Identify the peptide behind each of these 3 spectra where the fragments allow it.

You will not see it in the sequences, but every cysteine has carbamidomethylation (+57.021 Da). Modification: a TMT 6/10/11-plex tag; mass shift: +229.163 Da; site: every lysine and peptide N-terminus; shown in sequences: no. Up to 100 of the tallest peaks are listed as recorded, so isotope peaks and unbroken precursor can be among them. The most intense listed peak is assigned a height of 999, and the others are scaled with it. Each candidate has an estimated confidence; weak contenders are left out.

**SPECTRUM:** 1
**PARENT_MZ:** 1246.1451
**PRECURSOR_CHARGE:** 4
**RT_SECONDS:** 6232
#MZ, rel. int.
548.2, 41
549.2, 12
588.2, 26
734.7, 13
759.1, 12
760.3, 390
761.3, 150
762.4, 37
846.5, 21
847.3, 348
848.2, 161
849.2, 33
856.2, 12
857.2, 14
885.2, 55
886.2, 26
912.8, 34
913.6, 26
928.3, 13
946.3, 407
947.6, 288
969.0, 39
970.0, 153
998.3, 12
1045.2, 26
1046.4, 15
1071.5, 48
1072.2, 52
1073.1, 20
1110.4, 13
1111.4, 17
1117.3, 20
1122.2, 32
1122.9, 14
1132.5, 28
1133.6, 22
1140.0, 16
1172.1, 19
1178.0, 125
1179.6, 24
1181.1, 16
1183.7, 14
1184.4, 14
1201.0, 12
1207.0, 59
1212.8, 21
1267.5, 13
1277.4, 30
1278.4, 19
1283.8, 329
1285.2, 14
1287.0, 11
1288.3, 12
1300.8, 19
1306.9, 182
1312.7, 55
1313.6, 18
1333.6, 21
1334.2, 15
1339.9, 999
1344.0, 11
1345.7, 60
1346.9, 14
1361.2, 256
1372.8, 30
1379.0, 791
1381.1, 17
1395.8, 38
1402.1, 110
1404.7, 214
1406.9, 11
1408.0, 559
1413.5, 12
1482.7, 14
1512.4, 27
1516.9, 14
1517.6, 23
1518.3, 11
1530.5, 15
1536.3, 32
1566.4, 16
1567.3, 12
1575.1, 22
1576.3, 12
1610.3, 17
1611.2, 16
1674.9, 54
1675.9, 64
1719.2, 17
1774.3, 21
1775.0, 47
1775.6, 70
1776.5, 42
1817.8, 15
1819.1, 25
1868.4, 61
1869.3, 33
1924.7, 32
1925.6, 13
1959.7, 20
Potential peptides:
  TQEPAEPQKDELLGFTDQSFSPEDAESLSVLSVVSPDTAK selected as M+2, probability 60%
  TQEPAEPQ(+0.98)KDELLGFTDQSFSPEDAESLSVLSVVSPDTAK selected as M+1, probability 20%
  TQEPAEPQKDELLGFTDQ(+0.98)SFSPEDAESLSVLSVVSPDTAK selected as M+1, probability 10%
A deamidated peptide is hard to tell from a heavier isotope of the unmodified one.
Matched peaks (best match): 548.2 = y3; 760.3 = y5; 847.3 = y6; 946.3 = y7; 1132.5 = y9; 588.2 = b3; 885.2 = b6; 912.8 = b12 2+; 970.0 = b13 2+; 1071.5 = b15 2+; 1179.6 = b17 2+; 1674.9 = b26 2+; 1775.0 = b28 2+; 549.2 = y3 13C; 761.3 = y5 13C; 848.2 = y6 13C; 886.2 = b6 13C; 1133.6 = y9 13C

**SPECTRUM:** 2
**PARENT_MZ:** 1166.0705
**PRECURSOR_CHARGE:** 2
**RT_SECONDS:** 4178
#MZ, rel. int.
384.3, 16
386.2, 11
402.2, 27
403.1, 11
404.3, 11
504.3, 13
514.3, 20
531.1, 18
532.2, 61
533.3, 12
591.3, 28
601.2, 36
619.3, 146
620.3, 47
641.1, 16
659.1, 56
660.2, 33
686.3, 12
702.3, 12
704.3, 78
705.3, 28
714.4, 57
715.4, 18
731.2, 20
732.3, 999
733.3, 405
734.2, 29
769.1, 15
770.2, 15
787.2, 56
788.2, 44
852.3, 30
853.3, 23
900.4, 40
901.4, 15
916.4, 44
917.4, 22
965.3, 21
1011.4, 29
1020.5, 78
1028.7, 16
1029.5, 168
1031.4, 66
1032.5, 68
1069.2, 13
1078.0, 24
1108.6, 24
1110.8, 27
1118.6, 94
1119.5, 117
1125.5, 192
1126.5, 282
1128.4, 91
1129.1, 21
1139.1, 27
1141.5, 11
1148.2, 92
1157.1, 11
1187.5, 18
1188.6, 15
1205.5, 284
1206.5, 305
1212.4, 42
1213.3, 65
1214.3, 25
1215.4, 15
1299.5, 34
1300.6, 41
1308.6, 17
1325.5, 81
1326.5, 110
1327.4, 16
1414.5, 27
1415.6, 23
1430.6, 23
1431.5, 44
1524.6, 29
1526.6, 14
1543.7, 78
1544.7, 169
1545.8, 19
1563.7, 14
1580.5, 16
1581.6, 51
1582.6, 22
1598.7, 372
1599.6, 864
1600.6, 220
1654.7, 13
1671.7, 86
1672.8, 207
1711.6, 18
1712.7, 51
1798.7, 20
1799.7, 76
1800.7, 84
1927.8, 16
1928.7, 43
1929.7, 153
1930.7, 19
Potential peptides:
  SSQSLPSDSSPQLQQEQPTG selected as M+1, probability 50%
  SSQSLPSDSSPQ(+0.98)LQQEQPTG, probability 40%
A deamidated peptide is hard to tell from a heavier isotope of the unmodified one.
Matched peaks (best match): 402.2 = y4; 659.1 = y6; 787.2 = y7; 900.4 = y8; 1125.5 = y10; 1212.4 = y11; 1299.5 = y12; 1414.5 = y13; 1598.7 = y15; 532.2 = b3; 619.3 = b4; 732.3 = b5; 916.4 = b7; 1031.4 = b8; 1118.6 = b9; 1205.5 = b10; 1430.6 = b12; 1543.7 = b13; 1671.7 = b14; 1799.7 = b15; 1011.4 = y9-NH3; 1581.6 = y15-NH3; 386.2 = b2-H2O; 601.2 = b4-H2O; 714.4 = b5-H2O; 591.3 = a4; 704.3 = a5; 533.3 = b3 13C; 620.3 = b4 13C; 733.3 = b5 13C; 901.4 = y8 13C; 917.4 = b7 13C; 1415.6 = y13 13C; 1582.6 = y15-NH3 13C; 1800.7 = b15 13C

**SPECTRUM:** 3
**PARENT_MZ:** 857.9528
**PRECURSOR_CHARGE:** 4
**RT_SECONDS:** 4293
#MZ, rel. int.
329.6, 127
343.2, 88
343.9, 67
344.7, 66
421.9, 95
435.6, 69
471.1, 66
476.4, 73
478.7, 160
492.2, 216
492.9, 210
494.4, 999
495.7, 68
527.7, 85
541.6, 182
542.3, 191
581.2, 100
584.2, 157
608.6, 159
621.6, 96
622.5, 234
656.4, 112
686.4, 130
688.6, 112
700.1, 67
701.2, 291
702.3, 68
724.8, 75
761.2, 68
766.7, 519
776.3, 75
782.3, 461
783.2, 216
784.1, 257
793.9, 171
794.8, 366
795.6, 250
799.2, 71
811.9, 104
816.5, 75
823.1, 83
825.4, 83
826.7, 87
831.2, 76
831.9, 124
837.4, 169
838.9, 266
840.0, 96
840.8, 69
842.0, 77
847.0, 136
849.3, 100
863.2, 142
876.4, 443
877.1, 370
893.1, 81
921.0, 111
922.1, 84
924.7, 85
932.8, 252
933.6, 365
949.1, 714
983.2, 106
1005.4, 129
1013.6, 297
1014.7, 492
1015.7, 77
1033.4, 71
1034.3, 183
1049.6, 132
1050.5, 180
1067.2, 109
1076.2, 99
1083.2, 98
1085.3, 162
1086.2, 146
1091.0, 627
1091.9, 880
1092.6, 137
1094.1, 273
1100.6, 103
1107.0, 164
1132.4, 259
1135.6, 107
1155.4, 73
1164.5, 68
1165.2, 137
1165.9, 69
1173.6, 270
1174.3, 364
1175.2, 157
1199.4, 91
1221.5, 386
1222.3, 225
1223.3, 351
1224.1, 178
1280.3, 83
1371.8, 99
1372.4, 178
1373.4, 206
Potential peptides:
  VKPSLVCCEGYIYAIGGDSVGGELNRR selected as M+1, probability 99%
Matched peaks: 494.4 = y9 2+; 782.3 = y15 2+; 838.9 = y16 2+; 949.1 = y18 2+; 1013.6 = y19 2+; 1173.6 = y21 2+; 1223.3 = y22 2+; 686.4 = b2; 343.9 = b2 2+; 766.7 = b9 2+; 794.8 = b10 2+; 876.4 = b11 2+; 1014.7 = b13 2+; 1221.5 = b18 2+; 1164.5 = y21-H2O 2+

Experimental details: The biological material was derived from Mus musculus. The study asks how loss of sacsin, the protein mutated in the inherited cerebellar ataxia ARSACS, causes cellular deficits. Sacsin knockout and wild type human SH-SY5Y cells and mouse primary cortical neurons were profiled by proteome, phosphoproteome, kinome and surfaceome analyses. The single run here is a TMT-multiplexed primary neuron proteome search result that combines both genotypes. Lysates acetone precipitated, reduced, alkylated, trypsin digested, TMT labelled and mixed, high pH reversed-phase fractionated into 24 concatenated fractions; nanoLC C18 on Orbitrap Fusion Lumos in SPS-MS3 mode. Cleaved with trypsin. Fragmentation type: CID. Fragment masses are of low resolution, good to about 0.5 m/z.